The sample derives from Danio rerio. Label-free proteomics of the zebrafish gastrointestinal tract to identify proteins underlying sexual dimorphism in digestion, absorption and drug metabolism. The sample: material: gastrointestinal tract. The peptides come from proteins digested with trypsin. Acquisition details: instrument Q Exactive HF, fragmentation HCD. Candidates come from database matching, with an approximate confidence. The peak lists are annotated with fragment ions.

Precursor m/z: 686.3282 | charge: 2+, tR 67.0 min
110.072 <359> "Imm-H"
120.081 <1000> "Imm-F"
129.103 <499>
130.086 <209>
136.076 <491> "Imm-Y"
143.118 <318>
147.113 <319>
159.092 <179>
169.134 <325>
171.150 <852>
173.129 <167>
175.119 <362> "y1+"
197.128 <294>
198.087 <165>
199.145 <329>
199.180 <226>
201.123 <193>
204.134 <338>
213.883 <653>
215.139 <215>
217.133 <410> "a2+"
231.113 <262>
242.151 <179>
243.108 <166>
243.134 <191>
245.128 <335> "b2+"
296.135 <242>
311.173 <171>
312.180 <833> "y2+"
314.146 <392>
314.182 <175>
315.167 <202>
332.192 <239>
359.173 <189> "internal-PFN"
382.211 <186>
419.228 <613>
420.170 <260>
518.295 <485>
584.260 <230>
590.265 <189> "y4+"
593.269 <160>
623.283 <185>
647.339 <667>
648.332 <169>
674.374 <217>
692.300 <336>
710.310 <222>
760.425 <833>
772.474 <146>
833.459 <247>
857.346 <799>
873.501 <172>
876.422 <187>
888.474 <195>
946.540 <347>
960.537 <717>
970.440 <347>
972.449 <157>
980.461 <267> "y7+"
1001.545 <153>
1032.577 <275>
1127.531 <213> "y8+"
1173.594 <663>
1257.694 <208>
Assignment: FPFNYIYDHR
Confidence: 0.99
Calculated monoisotopic mass: 1370.6408 Da
Cleavages seen: 5 of 9
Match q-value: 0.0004
Organism: Danio rerio